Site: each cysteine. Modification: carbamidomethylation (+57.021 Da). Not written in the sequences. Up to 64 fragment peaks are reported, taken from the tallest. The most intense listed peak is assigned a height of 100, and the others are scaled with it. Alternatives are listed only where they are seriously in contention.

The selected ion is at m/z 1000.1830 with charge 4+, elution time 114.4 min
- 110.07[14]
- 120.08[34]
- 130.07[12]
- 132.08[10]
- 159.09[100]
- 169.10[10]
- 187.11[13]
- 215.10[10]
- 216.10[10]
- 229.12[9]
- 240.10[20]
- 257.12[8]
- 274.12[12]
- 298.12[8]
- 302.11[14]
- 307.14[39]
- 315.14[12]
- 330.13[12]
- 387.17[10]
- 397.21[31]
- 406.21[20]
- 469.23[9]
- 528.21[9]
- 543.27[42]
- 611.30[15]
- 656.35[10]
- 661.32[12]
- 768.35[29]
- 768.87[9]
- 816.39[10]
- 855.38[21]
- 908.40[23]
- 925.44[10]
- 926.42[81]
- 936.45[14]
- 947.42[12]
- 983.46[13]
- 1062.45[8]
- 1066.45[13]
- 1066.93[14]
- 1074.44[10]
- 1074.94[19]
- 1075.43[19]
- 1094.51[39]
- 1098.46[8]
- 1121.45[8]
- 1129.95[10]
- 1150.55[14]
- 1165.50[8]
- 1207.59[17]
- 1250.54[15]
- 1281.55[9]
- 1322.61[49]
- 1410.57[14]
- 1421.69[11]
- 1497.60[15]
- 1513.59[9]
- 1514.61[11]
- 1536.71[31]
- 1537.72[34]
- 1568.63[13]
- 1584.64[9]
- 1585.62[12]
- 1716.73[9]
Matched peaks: 110.07 = immonium H, 120.08 = immonium F, 159.09 = immonium W, 169.10 = int(AP), 187.11 = int(DV-CO), 215.10 = int(DV), 216.10 = int(QS), 240.10 = b2, 274.12 = int(CI), 307.14 = y2, 387.17 = b3, 397.21 = int(PALD), 406.21 = y3, 543.27 = y4, 656.35 = y5, 768.35 = b6, 768.87 = b14++, 816.39 = y6, 855.38 = b7, 908.40 = b8-H2O, 926.42 = b8, 947.42 = y7, 1062.45 = y8, 1066.45 = y18++, 1094.51 = b10, 1121.45 = y19-H2O++, 1207.59 = b11, 1250.54 = y10, 1322.61 = b12, 1410.57 = y11, 1421.69 = b13, 1497.60 = y12, 1536.71 = b14, 1537.72 = b14 M+1, 1568.63 = y13
Top candidate: (pyro)-QQFPFHSAPALDVDW(ox)QSNNTFASCSTDMCIHVCK
Certainty: secure
Chemical formula: C172H249N47O56S4
Share of listed intensity explained: 72%
Bonds covered: 22 of 33
Source protein: F-box-like/WD repeat-containing protein TBL1XR1 (Tbl1xr1, Q8BHJ5)
Residues: 302-335
Measured neutral mass: 3996.703 Da
Residues whose order the peaks leave open: Q1-Q2, P4-H6, P9-A10, W15-Q16, S17-F21, S25-T26, C33-K34

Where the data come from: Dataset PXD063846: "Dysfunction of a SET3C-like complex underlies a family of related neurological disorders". Derived from Mus musculus. Recorded for this sample: strain: Flp-In T-REx 293; material: cells; genotype: TBLR1 knockout; treatment: bait: wild-type TBLR1-mCherry. The protease used was trypsin. Note that fragmentation was by HCD.